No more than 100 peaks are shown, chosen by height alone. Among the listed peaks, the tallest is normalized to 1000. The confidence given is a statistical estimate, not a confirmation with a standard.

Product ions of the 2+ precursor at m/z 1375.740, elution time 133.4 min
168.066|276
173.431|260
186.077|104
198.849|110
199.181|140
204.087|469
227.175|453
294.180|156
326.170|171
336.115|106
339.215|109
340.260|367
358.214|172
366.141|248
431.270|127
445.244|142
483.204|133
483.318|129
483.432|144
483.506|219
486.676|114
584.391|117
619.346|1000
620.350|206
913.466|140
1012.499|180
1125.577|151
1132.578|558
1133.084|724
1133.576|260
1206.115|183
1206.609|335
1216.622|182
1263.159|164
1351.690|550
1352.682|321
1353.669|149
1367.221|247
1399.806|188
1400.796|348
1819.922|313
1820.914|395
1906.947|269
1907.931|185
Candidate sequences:
1. LLLFPFLSPQKDPEIYTEPEVFK | 99%
Formula: C134H200N26O36
Cleavages seen: 10 of 22
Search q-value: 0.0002
Organism: Mus musculus
Observed mass: 2749.465 Da
Annotation: {"199.181": "a2", "227.175": "b2", "294.180": "y2", "326.170": "int. PEV", "340.260": "b3", "358.214": "int. LFP", "445.244": "int. PFLS", "619.346": "y5", "620.350": "y5 isotope", "1012.499": "y8", "1125.577": "y9", "1132.578": "y19²⁺", "1133.084": "y19²⁺ isotope", "1133.576": "y19²⁺ 2nd isotope", "1206.115": "y20²⁺", "1206.609": "y20²⁺ isotope", "1351.690": "y11", "1352.682": "y11 isotope", "1353.669": "y11 2nd isotope", "1367.221": "precursor-NH3²⁺", "1399.806": "b12", "1819.922": "y15", "1820.914": "y15 isotope", "1906.947": "y16", "1907.931": "y16 isotope"}

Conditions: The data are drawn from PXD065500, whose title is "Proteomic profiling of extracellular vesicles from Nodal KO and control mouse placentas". Taxonomy: Mus musculus. Sample details: material: placental extracellular vesicles; time: embryonic day 10.5; extract: size exclusion chromatography EVs, gel band. The digest was prepared with trypsin. Mass spectrometer: Orbitrap Fusion.